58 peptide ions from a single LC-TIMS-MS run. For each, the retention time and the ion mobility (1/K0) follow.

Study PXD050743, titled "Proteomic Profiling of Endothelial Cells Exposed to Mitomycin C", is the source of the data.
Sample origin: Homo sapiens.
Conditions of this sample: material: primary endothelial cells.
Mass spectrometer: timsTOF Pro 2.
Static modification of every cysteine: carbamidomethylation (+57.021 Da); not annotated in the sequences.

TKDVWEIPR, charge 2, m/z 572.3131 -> 1/K0 0.896, RT 24.4 min
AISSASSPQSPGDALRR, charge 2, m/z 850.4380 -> 1/K0 1.150, RT 14.1 min
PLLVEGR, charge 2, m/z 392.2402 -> 1/K0 0.781, RT 17.7 min
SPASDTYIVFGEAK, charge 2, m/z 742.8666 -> 1/K0 1.012, RT 34.6 min
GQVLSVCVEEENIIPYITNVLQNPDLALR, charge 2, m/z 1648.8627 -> 1/K0 1.516, RT 63.5 min
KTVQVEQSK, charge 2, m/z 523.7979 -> 1/K0 0.870, RT 5.8 min
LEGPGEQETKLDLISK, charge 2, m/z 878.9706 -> 1/K0 1.116, RT 28.1 min
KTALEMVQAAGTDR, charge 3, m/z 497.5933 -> 1/K0 0.772, RT 23.2 min
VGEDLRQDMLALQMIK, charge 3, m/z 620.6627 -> 1/K0 0.881, RT 52.2 min
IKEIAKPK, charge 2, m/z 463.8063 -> 1/K0 0.859, RT 6.6 min
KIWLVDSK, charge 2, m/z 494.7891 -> 1/K0 0.853, RT 23.4 min
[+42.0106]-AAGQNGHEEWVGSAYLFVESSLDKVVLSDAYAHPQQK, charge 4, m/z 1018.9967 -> 1/K0 1.241, RT 61.8 min
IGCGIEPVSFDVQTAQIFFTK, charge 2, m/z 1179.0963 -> 1/K0 1.340, RT 60.5 min
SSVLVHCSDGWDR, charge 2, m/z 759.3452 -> 1/K0 1.036, RT 18.5 min
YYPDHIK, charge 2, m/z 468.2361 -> 1/K0 0.833, RT 9.7 min
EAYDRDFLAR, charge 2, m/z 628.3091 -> 1/K0 0.944, RT 19.9 min
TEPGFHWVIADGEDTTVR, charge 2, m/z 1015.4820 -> 1/K0 1.178, RT 40.5 min
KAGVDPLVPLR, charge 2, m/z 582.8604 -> 1/K0 0.916, RT 27.1 min
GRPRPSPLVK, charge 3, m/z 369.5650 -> 1/K0 0.748, RT 7.8 min
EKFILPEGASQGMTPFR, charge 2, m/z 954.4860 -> 1/K0 1.140, RT 41.6 min
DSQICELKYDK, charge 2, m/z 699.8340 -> 1/K0 1.020, RT 15.6 min
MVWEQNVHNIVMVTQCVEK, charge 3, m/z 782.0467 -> 1/K0 1.040, RT 47.0 min
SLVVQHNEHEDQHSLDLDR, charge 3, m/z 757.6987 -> 1/K0 0.953, RT 15.5 min
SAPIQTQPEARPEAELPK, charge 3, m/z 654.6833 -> 1/K0 0.954, RT 21.0 min
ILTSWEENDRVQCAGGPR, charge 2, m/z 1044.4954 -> 1/K0 1.206, RT 23.0 min
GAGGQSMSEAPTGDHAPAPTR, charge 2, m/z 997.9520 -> 1/K0 1.140, RT 11.2 min
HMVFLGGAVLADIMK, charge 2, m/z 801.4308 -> 1/K0 1.093, RT 59.1 min
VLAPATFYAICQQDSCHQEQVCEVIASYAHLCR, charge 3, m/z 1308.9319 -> 1/K0 1.236, RT 55.6 min
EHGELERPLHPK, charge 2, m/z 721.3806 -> 1/K0 1.007, RT 8.0 min
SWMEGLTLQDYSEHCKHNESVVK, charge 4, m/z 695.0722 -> 1/K0 0.947, RT 33.4 min
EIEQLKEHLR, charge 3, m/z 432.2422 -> 1/K0 0.748, RT 13.9 min
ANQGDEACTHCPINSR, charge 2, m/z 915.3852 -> 1/K0 1.107, RT 8.2 min
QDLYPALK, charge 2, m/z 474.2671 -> 1/K0 0.844, RT 23.7 min
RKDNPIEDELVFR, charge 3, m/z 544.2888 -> 1/K0 0.768, RT 32.0 min
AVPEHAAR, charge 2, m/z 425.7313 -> 1/K0 0.797, RT 5.6 min
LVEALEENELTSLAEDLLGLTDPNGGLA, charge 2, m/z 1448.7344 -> 1/K0 1.431, RT 64.4 min
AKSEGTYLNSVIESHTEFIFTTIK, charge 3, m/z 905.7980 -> 1/K0 1.039, RT 55.4 min
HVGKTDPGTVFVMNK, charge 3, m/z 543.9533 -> 1/K0 0.846, RT 19.0 min
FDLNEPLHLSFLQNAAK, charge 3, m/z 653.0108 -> 1/K0 0.861, RT 55.1 min
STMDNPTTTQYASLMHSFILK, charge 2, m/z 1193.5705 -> 1/K0 1.315, RT 53.7 min
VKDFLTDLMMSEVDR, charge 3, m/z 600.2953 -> 1/K0 0.859, RT 55.3 min
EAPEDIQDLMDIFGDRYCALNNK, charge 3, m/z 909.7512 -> 1/K0 0.994, RT 60.1 min
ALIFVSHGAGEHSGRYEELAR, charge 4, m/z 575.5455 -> 1/K0 0.857, RT 23.2 min
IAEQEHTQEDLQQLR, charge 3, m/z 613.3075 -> 1/K0 0.863, RT 16.3 min
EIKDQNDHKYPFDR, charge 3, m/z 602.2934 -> 1/K0 0.842, RT 11.4 min
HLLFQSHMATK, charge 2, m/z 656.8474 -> 1/K0 0.994, RT 16.3 min
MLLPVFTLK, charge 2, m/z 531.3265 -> 1/K0 0.853, RT 58.2 min
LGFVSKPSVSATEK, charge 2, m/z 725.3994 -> 1/K0 1.048, RT 19.5 min
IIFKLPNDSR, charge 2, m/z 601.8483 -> 1/K0 0.931, RT 30.3 min
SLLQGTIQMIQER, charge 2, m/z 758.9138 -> 1/K0 1.037, RT 49.0 min
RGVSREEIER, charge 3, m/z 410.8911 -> 1/K0 0.760, RT 6.8 min
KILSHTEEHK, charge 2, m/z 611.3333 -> 1/K0 0.922, RT 5.2 min
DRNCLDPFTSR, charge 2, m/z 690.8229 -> 1/K0 0.974, RT 23.9 min
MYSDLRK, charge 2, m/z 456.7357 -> 1/K0 0.814, RT 8.2 min
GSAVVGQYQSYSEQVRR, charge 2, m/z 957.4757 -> 1/K0 1.186, RT 18.3 min
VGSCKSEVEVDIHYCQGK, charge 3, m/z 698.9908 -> 1/K0 0.967, RT 17.4 min
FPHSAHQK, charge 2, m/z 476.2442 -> 1/K0 0.827, RT 5.1 min
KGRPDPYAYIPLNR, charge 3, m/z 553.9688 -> 1/K0 0.773, RT 27.8 min